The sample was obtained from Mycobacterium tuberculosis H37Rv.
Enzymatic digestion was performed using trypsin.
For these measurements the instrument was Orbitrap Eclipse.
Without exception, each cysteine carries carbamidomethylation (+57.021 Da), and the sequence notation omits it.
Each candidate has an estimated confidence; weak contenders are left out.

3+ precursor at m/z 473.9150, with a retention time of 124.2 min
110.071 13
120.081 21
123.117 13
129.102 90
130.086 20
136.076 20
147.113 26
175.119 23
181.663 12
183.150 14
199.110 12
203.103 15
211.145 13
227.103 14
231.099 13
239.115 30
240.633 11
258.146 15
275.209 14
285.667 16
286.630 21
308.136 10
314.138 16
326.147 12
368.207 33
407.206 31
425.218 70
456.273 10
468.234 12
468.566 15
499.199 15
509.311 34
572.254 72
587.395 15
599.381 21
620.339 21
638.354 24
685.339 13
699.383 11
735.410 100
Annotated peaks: [(147.11, "y1"), (275.21, "y2"), (509.31, "y4"), (638.35, "y5"), (735.41, "y6"), (368.21, "y6 2+"), (239.12, "b2"), (326.15, "b3"), (425.22, "b4"), (572.25, "b5"), (286.63, "b5 2+"), (685.34, "b6"), (129.10, "y1-H2O"), (130.09, "y1-NH3"), (620.34, "y5-H2O"), (308.14, "b3-H2O"), (407.21, "b4-H2O"), (183.15, "int. LP-CO"), (199.11, "int. PE-CO"), (211.15, "int. LP"), (227.10, "int. PE"), (314.14, "int. PES"), (110.07, "immonium H"), (120.08, "immonium F")]
Putative peptide: THSVM[Oxidation]LPESFKK, 99%
PTMs: oxidation on M5
Monoisotopic mass: 1418.7228 Da
Share of listed intensity explained: 75%
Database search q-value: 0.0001
Measured neutral mass: 1418.723 Da
Residues whose order the peaks leave open: T1-H2, S9-F10